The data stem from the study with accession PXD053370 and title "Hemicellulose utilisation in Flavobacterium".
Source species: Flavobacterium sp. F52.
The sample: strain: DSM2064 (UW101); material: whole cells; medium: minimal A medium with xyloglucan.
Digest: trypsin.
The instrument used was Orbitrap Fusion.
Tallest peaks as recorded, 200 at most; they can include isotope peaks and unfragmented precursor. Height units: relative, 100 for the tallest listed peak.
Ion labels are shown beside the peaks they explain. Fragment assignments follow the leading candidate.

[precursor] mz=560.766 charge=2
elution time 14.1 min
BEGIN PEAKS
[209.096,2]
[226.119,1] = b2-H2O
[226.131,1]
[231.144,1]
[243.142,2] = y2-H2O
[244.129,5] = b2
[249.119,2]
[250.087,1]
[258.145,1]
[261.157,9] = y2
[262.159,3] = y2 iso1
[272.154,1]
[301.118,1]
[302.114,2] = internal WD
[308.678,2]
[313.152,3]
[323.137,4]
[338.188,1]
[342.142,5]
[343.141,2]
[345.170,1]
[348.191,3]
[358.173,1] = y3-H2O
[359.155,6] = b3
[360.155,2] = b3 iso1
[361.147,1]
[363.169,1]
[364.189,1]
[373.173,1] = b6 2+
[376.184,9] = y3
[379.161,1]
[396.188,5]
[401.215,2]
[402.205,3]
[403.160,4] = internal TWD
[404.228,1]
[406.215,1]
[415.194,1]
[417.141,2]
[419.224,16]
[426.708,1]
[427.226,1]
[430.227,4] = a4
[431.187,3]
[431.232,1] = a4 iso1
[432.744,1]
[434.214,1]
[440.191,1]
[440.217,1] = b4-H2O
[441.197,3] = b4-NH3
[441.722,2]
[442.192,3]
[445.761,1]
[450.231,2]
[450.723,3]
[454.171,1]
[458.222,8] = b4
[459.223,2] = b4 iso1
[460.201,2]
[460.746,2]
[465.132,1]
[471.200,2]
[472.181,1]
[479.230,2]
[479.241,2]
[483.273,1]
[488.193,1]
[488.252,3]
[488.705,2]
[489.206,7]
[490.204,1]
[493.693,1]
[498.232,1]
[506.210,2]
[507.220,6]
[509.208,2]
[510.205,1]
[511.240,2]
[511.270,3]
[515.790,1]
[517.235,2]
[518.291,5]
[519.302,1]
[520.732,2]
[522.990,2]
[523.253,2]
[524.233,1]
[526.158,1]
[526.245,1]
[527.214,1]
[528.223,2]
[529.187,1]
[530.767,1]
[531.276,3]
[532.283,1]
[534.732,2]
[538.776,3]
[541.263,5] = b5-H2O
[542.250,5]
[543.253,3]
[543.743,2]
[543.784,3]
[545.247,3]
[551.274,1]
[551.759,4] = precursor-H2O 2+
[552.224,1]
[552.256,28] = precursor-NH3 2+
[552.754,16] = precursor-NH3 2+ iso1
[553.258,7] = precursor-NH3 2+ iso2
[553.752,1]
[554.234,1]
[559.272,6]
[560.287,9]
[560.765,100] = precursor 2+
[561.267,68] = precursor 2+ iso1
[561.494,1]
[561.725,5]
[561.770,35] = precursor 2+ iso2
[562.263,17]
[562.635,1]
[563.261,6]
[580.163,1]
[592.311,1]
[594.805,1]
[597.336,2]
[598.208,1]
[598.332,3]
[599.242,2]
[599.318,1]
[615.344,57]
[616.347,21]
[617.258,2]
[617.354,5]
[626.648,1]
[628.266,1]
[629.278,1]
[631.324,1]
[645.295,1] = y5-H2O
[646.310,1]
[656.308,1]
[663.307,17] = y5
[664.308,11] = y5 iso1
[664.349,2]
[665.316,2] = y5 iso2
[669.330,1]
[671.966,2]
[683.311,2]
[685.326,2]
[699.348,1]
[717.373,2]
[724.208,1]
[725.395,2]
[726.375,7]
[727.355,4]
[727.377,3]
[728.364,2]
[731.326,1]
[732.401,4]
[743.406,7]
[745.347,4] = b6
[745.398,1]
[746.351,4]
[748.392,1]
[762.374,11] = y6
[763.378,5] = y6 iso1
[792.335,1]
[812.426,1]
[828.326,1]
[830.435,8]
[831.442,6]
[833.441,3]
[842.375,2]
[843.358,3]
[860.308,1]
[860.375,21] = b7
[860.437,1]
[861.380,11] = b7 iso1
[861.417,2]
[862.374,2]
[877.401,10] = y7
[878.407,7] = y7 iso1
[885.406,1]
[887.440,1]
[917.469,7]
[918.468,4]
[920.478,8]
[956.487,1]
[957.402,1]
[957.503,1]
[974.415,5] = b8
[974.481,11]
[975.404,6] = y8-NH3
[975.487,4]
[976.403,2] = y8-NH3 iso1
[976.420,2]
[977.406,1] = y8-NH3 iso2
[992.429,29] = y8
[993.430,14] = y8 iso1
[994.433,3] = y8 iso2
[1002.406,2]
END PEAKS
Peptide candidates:
1) KDDVTWDNK, probability 99%
Mods: none
Molecular formula: C48H73N13O18
Intensity explained: 51%
Backbone bonds with an ion: 7 of 8
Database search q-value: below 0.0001
Measured neutral mass: 1119.517 Da
Order not shown by the fragments: T5-W6